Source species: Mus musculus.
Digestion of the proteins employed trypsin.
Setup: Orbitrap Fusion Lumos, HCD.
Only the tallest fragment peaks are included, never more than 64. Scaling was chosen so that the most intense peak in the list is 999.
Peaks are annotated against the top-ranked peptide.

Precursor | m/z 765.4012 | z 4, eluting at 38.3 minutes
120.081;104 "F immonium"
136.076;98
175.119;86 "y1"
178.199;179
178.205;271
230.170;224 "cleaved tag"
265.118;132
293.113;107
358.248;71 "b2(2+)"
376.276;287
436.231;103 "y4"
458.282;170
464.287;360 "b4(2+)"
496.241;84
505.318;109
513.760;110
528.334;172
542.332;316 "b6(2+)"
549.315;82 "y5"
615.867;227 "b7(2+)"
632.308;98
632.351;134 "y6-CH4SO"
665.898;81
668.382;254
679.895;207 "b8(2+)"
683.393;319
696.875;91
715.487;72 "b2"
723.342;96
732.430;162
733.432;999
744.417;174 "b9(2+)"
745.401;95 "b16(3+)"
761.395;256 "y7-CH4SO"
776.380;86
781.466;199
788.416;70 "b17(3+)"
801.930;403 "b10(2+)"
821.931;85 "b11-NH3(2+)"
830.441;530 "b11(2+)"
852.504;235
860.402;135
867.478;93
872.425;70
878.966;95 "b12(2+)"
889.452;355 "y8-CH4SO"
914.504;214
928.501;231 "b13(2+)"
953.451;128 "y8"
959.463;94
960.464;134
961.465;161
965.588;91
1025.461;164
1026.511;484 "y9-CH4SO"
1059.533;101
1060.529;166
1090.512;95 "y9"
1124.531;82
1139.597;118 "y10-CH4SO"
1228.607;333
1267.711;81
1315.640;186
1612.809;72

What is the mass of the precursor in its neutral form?
First m/z − 1.00728, then × 4: 3057.576 Da.

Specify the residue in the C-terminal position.
Arginine, symbol R.

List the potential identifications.
[+229.1629]-QK[+229.1629]PDGVFQEDGPVIHQEM[+15.9949]IGGFR
Certainty: very strong, 99%

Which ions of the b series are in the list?
b2, b4, b6, b7, b8, b9, b10, b11, b12, b13, b16 and b17.

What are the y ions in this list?
y1, y4, y5, y8 and y9.

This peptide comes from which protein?
Complement C3 (C3, P01027), residues 1112 to 1134.

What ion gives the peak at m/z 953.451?
The peak at m/z 953.451 is assigned to y8, which represents the last 8 residues (QEMIGGFR), charge 1+.